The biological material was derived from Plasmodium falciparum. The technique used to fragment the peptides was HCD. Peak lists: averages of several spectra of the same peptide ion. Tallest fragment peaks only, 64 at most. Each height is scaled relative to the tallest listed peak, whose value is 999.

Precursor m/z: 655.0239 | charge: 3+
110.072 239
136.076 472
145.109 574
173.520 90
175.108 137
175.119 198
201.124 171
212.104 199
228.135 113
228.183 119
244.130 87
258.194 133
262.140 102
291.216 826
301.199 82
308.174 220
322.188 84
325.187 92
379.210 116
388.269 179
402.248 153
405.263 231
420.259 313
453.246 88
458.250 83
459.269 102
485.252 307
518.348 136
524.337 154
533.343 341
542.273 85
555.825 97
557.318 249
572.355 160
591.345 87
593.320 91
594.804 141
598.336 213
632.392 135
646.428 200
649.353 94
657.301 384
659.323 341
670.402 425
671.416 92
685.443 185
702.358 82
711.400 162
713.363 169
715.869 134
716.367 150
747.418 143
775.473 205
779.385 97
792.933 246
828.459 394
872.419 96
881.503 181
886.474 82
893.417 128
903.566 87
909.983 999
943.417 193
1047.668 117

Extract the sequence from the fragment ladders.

The 3+ precursor at m/z 655.0239 corresponds to a neutral mass of 1962.050 Da.

In the y series, reading runs from the C-terminus and begins at water plus a proton (19.018):
y1 291.216: +272.198 = K(+144.10)
y2 420.259: +129.043 = E
y3 533.343: +113.084 = L/I
y4 646.428: +113.085 = L/I
y5 775.473: +129.045 = E
y6 1047.668: +272.195 = K(+144.10)
From the last y ion to the intact peptide (MH+): 915.39 = a stretch that the mass alone does not identify

b ions in order from the N-terminus, measured from a proton (1.007):
b1 308.174: +307.167 = Y with the terminal +144.10
b2 379.210: +71.036 = A
b3 542.273: +163.063 = Y
b4 657.301: +115.028 = D

Given the precursor mass, the b ion at 657.301 and the y ion at 1047.668 break bonds that are 259.10 apart: maybe C + R, or M + Q; order not shown

From these steps alone: (+144.10)-YAYD[259.10 Da]K(+144.10)ELLEK(+144.10). Any L could be I.

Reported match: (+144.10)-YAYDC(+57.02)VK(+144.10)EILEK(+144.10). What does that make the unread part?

C(+57.02)V accounts for the 259.10 gap (calc. 259.099).
The peptide's calculated mass is 1962.050 Da.

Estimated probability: 0.99
Assignments: immonium Y 136.076, whole tag 145.109, y1 291.216, b1 308.174, b2 379.210, y2-H2O 402.248, y2 420.259, y6++ 524.337, y3 533.343, b3 542.273, b7++ 594.804, y4 646.428, p-NH3+++ 649.353, b4 657.301, b8++ 659.323, y9++ 711.400, b9++ 715.869, b9++ iso1 716.367, y5 775.473, y10++ 792.933, y11++ 828.459, y6 1047.668